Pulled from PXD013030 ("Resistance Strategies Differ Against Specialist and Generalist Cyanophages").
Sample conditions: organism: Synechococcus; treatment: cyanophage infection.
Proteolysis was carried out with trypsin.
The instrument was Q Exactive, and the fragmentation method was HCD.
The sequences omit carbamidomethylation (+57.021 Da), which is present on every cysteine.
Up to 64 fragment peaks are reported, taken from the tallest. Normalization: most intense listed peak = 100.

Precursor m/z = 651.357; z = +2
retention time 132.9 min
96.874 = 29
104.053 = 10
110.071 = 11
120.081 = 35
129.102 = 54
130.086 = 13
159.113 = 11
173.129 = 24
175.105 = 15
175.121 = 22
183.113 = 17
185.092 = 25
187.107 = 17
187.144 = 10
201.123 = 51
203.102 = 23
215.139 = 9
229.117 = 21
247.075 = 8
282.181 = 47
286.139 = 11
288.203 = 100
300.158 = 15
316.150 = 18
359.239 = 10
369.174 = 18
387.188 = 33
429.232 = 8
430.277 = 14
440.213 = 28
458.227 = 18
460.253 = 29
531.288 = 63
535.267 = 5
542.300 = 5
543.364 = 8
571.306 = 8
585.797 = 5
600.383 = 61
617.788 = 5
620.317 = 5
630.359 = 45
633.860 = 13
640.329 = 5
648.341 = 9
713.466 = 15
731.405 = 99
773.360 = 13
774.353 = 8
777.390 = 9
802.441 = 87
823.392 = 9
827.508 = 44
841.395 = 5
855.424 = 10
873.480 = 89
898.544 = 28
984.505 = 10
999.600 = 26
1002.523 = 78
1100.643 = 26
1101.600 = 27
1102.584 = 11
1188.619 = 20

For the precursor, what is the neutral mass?
1300.699 Da = 2 × (m/z − 1.00728).

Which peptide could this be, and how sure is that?
ISVEAATVAGDIR
Certainty: very high, 99%

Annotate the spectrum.
159.113 int. SV-CO, 173.129 a2, 175.121 y1, 183.113 b2-H2O, 187.107 int. SV, 201.123 b2, 229.117 int. VE, 282.181 b3-H2O, 286.139 int. GDI, 288.203 y2, 300.158 int. VEA, 316.150 int. SVE, 387.188 int. SVEA, 429.232 b4, 460.253 y4, 531.288 y5, 542.300 y11-H2O^2, 571.306 b6, 630.359 y6, 731.405 y7, 802.441 y8, 873.480 y9, 984.505 y10-H2O, 1002.523 y10, 1101.600 y11, 1188.619 y12
Likely co-fragmented peptide: TTTTANLGIALAR, charge 2, m/z 651.87; its peaks: 203.102 b2, 359.239 y3, 430.277 y4, 543.364 y5, 600.383 y6, 713.466 y7, 827.508 y8, 898.544 y9, 999.600 y10, 1100.643 y11